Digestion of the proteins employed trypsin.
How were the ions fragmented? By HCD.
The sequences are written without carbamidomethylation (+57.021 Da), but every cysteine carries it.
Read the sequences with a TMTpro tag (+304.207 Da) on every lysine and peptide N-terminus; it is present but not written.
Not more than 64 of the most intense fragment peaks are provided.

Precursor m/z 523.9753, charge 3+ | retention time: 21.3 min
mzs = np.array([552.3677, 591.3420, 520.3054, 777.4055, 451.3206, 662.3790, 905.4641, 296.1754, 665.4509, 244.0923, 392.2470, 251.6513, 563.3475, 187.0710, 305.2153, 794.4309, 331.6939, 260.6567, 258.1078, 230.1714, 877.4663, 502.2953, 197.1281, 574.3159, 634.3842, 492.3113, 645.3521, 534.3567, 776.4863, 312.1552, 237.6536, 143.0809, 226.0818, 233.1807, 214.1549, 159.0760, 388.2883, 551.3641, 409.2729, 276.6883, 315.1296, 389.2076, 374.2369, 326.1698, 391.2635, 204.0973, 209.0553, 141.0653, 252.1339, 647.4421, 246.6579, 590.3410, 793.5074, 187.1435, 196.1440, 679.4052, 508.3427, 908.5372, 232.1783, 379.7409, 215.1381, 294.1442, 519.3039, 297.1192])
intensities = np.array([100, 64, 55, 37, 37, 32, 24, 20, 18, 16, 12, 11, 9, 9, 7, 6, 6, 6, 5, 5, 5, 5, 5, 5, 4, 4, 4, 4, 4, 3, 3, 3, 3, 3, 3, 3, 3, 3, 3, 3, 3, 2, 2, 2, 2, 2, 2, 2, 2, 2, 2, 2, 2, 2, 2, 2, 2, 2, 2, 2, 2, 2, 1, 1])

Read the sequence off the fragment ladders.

The precursor is at m/z 523.9753, its charge is 3+, and its neutral mass is 1568.904 Da.

We read the y series from the C-terminus, starting from water plus a proton (19.018):
y1 451.3206: +432.3028 = K(+304.21)
y2 552.3677: +101.0471 = T
y3 665.4509: +113.0832 = L/I
y4 793.5074: +128.0565 = Q
y5 908.5372: +115.0298 = D
Difference between MH+ and the last y ion: 661.37 = a gap of unknown composition

b ions read from the N-terminal end; the starting point is a proton (1.007):
b1 392.2470: +391.2397 = S with the terminal +304.21
b2 520.3054: +128.0584 = Q
b3 591.3420: +71.0366 = A
b4 662.3790: +71.0370 = A
b5 777.4055: +115.0265 = D
b6 905.4641: +128.0586 = Q
The whole peptide (MH+ - H2O) lies 646.44 above the last b ion, matching a gap of unknown composition

With a calculated mass of 1568.902 Da, SQAADQITK is the matched peptide. These steps cannot tell L from I.

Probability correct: 0.99
What each peak is: 451.3206 (y(1)), 552.3677 (y(2)), 276.6883 (y(2)++), 665.4509 (y(3)), 793.5074 (y(4)), 908.5372 (y(5)), 392.2470 (b(1)), 520.3054 (b(2)), 591.3420 (b(3)), 662.3790 (b(4)), 777.4055 (b(5)), 905.4641 (b(6)), 534.3567 (y(2)-H2O), 647.4421 (y(3)-H2O), 776.4863 (y(4)-NH3), 502.2953 (b(2)-H2O), 574.3159 (b(3)-NH3), 645.3521 (b(4)-NH3), 492.3113 (a(2)), 563.3475 (a(3)), 634.3842 (a(4)), 877.4663 (a(6)), 143.0809 (AA internal), 159.0760 (AD-CO internal), 187.0710 (AD internal), 187.1435 (IT-CO internal), 197.1281 (IT-H2O internal), 215.1381 (IT internal), 244.0923 (DQ internal), 258.1078 (AAD internal), 315.1296 (ADQ internal), 305.2153 (cleaved tag)